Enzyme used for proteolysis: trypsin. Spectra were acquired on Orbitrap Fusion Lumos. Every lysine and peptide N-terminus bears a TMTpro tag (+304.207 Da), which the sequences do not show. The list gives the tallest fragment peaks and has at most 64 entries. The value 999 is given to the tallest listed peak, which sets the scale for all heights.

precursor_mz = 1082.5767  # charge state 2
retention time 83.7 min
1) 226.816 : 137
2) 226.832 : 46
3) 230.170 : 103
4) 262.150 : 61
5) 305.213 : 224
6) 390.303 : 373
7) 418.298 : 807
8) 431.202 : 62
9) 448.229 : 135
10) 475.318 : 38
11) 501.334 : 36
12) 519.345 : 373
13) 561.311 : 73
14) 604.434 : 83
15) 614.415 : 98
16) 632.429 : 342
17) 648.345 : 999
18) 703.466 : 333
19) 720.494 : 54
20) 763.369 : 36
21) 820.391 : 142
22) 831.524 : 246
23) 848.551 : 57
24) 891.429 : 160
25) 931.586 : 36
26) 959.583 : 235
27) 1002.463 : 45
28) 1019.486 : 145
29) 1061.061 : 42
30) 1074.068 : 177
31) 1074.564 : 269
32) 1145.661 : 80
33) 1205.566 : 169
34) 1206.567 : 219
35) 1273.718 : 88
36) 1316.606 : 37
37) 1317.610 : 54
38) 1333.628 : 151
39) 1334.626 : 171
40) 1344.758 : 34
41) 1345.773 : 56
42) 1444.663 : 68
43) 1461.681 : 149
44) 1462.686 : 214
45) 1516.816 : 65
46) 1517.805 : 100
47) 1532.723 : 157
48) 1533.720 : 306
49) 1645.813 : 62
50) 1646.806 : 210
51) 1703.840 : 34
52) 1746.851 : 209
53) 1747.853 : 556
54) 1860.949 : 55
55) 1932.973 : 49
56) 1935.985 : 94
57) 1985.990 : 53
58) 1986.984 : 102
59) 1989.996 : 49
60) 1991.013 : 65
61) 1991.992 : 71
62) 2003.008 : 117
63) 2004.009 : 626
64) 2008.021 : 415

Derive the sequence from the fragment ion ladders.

The precursor has m/z 1082.5767 and charge 2+, which gives a neutral mass of 2163.139 Da.

For the y series, read from the C-terminus and start from water plus a proton (19.018):
y2 262.150: +243.132 = a gap consistent with R + S
y3 448.229: +186.079 = W
y4 561.311: +113.082 = L/I
y5 648.345: +87.034 = S
y6 763.369: +115.024 = D
y7 820.391: +57.022 = G
y8 891.429: +71.038 = A
y9 1019.486: +128.057 = Q
y10 1205.566: +186.080 = W
y11 1333.628: +128.062 = Q
y12 1461.681: +128.053 = Q
y13 1532.723: +71.042 = A
y14 1645.813: +113.090 = L/I
y15 1746.851: +101.038 = T
Whole peptide (MH+) minus the last y ion: 417.30 = L/I with the terminal +304.21

We read the b series from the N-terminus, starting from a proton (1.007):
b1 418.298: +417.291 = L/I with the terminal +304.21
b2 519.345: +101.047 = T
b3 632.429: +113.084 = L/I
b4 703.466: +71.037 = A
b5 831.524: +128.058 = Q
b6 959.583: +128.059 = Q
b7 1145.661: +186.078 = W
b8 1273.718: +128.057 = Q
b9 1344.758: +71.040 = A
b11 1516.816: +172.058 = a gap consistent with D + G

So far the sequence reads LTLAQQWQAGDSLW[gap 243.132], with masses in place of the unread parts. L = Leu or Ile.

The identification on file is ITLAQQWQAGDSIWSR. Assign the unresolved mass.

SR accounts for the 243.132 gap (calc. 243.133).
Total: 2163.140 Da calculated, 2163.139 Da from the precursor.

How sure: very high, 99%
Peaks accounted for: 262.150 is y2 | 305.213 is cleaved tag | 390.303 is a1 | 418.298 is b1 | 431.202 is y3-NH3 | 448.229 is y3 | 501.334 is b2-H2O | 519.345 is b2 | 561.311 is y4 | 604.434 is a3 | 614.415 is b3-H2O | 632.429 is b3 | 648.345 is y5 | 703.466 is b4 | 763.369 is y6 | 820.391 is y7 | 831.524 is b5 | 891.429 is y8 | 931.586 is a6 | 959.583 is b6 | 1002.463 is y9-NH3 | 1019.486 is y9 | 1074.068 is parent-NH3^2 | 1074.564 is parent-NH3^2 13C | 1145.661 is b7 | 1205.566 is y10 | 1206.567 is y10 13C | 1273.718 is b8 | 1316.606 is y11-NH3 | 1317.610 is y11-NH3 13C | 1333.628 is y11 | 1334.626 is y11 13C | 1344.758 is b9 | 1444.663 is y12-NH3 | 1461.681 is y12 | 1462.686 is y12 13C | 1516.816 is b11 | 1532.723 is y13 | 1645.813 is y14 | 1746.851 is y15